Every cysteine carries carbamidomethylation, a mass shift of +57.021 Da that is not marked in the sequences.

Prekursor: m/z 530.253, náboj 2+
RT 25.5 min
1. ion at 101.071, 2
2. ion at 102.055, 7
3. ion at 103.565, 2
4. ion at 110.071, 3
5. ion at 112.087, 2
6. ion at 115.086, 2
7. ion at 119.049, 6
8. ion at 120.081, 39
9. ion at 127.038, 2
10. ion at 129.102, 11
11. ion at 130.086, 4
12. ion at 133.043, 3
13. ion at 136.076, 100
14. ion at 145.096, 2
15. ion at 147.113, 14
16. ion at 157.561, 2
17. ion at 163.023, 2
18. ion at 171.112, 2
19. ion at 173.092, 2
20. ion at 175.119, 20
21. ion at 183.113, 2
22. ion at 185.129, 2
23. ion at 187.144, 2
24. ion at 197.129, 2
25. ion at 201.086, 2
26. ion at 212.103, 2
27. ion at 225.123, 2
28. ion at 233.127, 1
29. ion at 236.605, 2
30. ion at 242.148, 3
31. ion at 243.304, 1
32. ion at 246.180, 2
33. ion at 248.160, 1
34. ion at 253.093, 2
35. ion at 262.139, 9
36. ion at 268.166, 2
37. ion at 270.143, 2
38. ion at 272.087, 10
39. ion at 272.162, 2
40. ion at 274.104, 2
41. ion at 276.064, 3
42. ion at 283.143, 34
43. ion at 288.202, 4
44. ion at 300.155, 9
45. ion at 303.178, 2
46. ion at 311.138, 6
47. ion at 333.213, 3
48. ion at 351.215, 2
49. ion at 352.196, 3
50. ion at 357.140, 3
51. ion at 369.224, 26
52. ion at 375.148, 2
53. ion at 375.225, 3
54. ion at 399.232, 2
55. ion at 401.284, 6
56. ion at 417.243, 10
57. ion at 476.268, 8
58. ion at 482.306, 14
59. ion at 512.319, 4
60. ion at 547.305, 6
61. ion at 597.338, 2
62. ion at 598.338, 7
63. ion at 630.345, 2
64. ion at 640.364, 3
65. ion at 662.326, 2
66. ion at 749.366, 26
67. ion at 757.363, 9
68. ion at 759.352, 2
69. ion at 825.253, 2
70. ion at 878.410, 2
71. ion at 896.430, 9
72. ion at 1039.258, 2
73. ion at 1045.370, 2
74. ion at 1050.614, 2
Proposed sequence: YFSDATLDK (99%)
Elemental formula: C48H70N10O17 | Explained intensity: 56% | Bonds covered: 8 of 8 | Source protein: Prolow-density lipoprotein receptor-related protein 1 (LRP1, Q07954) | Location: 2392-2400 | Species: Homo sapiens | Residues whose order the peaks leave open: none
Explained peaks:
  136.076 immonium Y
  120.081 immonium F
  283.143 a2
  749.366 y7
  147.113 y1
  129.102 y1-H2O
  262.139 y2
  896.430 y8
  476.268 y4
  311.138 b2
  547.305 y5
  130.086 y1-NH3
  375.225 y3
  375.148 int SDAT
  274.104 int SDA
  878.410 y8-H2O
  662.326 y6
  173.092 int AT
  145.096 int AT-CO

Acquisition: The origin of the sample is Homo sapiens. Fragmentation was done with HCD.